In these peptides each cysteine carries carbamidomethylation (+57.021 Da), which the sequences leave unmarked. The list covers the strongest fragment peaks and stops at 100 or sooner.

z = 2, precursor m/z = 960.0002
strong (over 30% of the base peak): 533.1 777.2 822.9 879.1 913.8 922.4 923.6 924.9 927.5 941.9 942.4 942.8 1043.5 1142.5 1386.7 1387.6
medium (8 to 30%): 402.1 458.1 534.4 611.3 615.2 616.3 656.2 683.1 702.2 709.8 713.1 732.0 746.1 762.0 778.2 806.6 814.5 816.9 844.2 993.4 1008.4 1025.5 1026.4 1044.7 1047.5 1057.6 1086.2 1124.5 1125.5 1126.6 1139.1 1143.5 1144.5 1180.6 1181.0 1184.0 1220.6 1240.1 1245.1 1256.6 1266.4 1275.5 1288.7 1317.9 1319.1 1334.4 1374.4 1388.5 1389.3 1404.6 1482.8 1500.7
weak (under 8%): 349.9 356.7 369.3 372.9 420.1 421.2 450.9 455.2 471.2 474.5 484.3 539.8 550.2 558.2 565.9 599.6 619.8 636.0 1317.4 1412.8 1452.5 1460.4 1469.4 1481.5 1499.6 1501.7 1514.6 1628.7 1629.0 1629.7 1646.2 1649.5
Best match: LVSSAGWQTLVMILQESG
Conf.: highly likely, 90%
Elemental formula: C85H139N21O27S | Theoretical neutral mass: 1917.9870 Da | Precursor mass error: -0.6 ppm | Explained intensity: 28% | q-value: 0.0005 | Organism: Saccharomyces cerevisiae | Neutral mass: 1917.986 Da | Order not fixed by the main ion series: L1-A5, W7-L10, M12-I13, Q15-G18
Fragment matches:
420.1: y4
533.1: y5
777.2: y7
1404.6: y12
458.1: b5
1043.5: b10
1142.5: b11
1386.7: b13
1499.6: b14
402.1: y4-H2O
1387.6: y12-NH3
1514.6: y14-H2O
1025.5: b10-H2O
1026.4: b10-NH3
1124.5: b11-H2O
1125.5: b11-NH3
1256.6: b12-NH3
778.2: y7 13C
1126.6: b11-NH3 13C
1143.5: b11 13C
1388.5: y12-NH3 13C

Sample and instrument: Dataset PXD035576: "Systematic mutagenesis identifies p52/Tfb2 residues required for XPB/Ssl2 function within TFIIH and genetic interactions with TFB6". Organism(s): Saccharomyces cerevisiae. The digestion used trypsin. Recorded on Orbitrap Eclipse. Low-resolution MS/MS; allow 0.5 m/z on fragment masses.